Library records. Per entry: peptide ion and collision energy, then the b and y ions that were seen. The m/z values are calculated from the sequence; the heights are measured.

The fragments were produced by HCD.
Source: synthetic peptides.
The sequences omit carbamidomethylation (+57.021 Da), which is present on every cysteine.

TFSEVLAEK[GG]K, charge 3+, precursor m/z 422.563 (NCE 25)
```text
#1 mz=147.11 int=4 y1
#2 mz=195.13 int=1 y2++
#3 mz=249.12 int=20 b2
#4 mz=295.17 int=7 y4++
#5 mz=336.16 int=4 b3
#6 mz=351.71 int=7 y5++
#7 mz=389.25 int=24 y2
#8 mz=401.25 int=5 y6++
#9 mz=465.20 int=19 b4
#10 mz=509.28 int=10 y8++
#11 mz=518.29 int=31 y3
#12 mz=564.27 int=23 b5
#13 mz=582.82 int=3 y9++
#14 mz=589.33 int=100 y4
#15 mz=677.35 int=5 b6
#16 mz=702.41 int=43 y5
#17 mz=801.48 int=20 y6
#18 mz=1017.56 int=1 y8
```

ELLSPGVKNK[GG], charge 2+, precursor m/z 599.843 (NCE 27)
```text
#1 mz=243.13 int=30 b2
#2 mz=261.16 int=4 y1
#3 mz=356.22 int=13 b3
#4 mz=375.20 int=4 y2
#5 mz=378.72 int=26 y6++
#6 mz=422.24 int=11 y7++
#7 mz=443.25 int=11 b4
#8 mz=469.77 int=2 b9++
#9 mz=478.78 int=3 y8++
#10 mz=503.29 int=8 y3
#11 mz=602.36 int=2 y4
#12 mz=659.38 int=8 y5
#13 mz=696.39 int=1 b7
#14 mz=756.44 int=100 y6
#15 mz=843.47 int=40 y7
#16 mz=938.53 int=2 b9
#17 mz=956.55 int=15 y8
```

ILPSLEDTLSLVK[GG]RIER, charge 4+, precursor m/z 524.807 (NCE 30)
```text
#1 mz=175.12 int=4 y1
#2 mz=227.18 int=18 b2
#3 mz=287.18 int=2 y4++
#4 mz=343.22 int=1 y7+++
#5 mz=372.23 int=3 y8+++
#6 mz=408.25 int=2 y5++
#7 mz=409.92 int=1 y9+++
#8 mz=457.78 int=7 y6++
#9 mz=514.32 int=12 y7++
#10 mz=524.34 int=1 b5
#11 mz=524.96 int=1 y12+++
#12 mz=557.84 int=65 y8++
#13 mz=614.38 int=16 y9++
#14 mz=624.02 int=100 y15+++
#15 mz=661.71 int=2 y16+++
#16 mz=664.90 int=9 y10++
#17 mz=722.42 int=18 y11++
#18 mz=786.94 int=22 y12++
#19 mz=843.48 int=26 y13++
#20 mz=869.46 int=2 b8
#21 mz=887.00 int=37 y14++
```